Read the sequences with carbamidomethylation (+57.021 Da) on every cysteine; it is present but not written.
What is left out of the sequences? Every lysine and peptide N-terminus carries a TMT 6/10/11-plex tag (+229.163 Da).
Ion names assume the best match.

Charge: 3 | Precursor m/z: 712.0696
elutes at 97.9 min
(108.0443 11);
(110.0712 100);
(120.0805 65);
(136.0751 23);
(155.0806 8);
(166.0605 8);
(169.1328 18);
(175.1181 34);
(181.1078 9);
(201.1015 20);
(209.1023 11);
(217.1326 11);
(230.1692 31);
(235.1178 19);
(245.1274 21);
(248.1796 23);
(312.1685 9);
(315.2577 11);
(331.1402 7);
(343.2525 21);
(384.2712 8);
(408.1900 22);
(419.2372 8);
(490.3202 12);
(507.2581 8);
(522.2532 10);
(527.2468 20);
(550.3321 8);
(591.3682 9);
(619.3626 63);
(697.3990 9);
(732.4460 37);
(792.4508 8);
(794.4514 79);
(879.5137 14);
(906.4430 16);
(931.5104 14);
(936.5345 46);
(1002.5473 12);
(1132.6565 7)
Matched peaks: y1 +R at 175.1181, y4 +YVL at 550.3321, y5 +F at 697.3990, y6 +P at 794.4514, y7 +H at 931.5104, y8 +A at 1002.5473, b1 +I at 343.2525, b2 +F at 490.3202, b3 +E at 619.3626, b4 +I at 732.4460, b5 +F at 879.5137, b6 +G at 936.5345, b8 +PV at 1132.6565, a1 at 315.2577, a3 at 591.3682, int. GP at 155.0806, int. AH-CO at 181.1078, int. AH at 209.1023, int. PF-CO at 217.1326, int. HP at 235.1178, int. PF at 245.1274, int. PFY at 408.1900, int. PFYV at 507.2581, H immonium at 110.0712, F immonium at 120.0805, Y immonium at 136.0751, whole tag at 230.1692
Assignment: IFEIFGPVAHPFYVLR
How sure: 99%
Next best: none
Theoretical neutral mass: 2133.1978 Da
Precursor error: -5.1 ppm
Source protein: H/ACA ribonucleoprotein complex non-core subunit NAF1 (Naf1, Q3UMQ8)
Location: 233-248
Taxon: Mus musculus
Precursor neutral mass: 2133.187 Da
Order not fixed by the main ion series: P7-V8, Y13-L15

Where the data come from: The sample analysed here came from Mus musculus. Sample conditions: material: CD4+ T cell blasts; extract: streptavidin affinity purification; mixed: p110δ-AviTag vs control pull-down, unstimulated vs TCR-stimulated. Peptides were produced with trypsin as the protease. Acquired on Q Exactive Plus with HCD.